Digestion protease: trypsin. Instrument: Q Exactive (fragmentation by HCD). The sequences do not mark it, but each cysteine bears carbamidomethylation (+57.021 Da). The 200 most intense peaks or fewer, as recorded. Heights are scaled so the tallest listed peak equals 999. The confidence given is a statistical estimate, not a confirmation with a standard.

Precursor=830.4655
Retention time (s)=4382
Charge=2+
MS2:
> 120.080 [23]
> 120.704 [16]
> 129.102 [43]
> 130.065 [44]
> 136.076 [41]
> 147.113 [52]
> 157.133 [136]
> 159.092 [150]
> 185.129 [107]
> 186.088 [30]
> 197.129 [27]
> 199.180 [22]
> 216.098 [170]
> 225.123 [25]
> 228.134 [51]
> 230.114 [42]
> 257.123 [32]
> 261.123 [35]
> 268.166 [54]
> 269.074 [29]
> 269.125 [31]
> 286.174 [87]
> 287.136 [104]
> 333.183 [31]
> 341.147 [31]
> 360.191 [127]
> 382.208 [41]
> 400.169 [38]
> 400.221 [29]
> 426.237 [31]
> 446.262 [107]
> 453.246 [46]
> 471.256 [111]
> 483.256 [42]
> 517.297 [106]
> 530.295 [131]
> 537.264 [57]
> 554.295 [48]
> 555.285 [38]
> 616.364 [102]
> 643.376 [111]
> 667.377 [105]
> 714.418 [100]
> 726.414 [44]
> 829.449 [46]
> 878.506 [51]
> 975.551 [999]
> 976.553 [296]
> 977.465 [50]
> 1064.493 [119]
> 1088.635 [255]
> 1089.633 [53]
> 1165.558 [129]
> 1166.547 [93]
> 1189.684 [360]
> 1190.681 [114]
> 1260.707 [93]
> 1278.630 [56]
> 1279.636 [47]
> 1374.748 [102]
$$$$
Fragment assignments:
y(1)-H2O: 129.10
immonium Y: 136.08
y(1): 147.11
a(2): 157.13
b(2): 185.13
internal NA: 186.09
internal TN: 216.10
internal PY: 261.12
b(3)-H2O: 268.17
internal TNA-H2O: 269.13
b(3): 286.17
internal TNA: 287.14
internal PYV: 360.19
b(4)-H2O: 382.21
b(4): 400.22
y(4): 446.26
b(5)-H2O: 453.25
b(5): 471.26
y(5): 517.30
internal PYVVA: 530.30
b(6)-H2O: 554.30
y(6): 616.36
internal PYVVAL: 643.38
b(7)-H2O: 667.38
y(8): 878.51
y(9): 975.55
y(9) 13C: 976.55
y(10): 1088.64
y(10) 13C: 1089.63
y(11): 1189.68
y(11) 13C: 1190.68
y(12): 1260.71
y(13): 1374.75
Top hit: ALTNATLPYVVALADK
Match probability: 99%
Modifications: none; Backbone bonds with an ion: 11 of 15; Neutral mass: 1658.916 Da; Cleavage: one end was not made by the enzyme; Stretches of unproven order: A1-L2, Y9-V10, L13-D15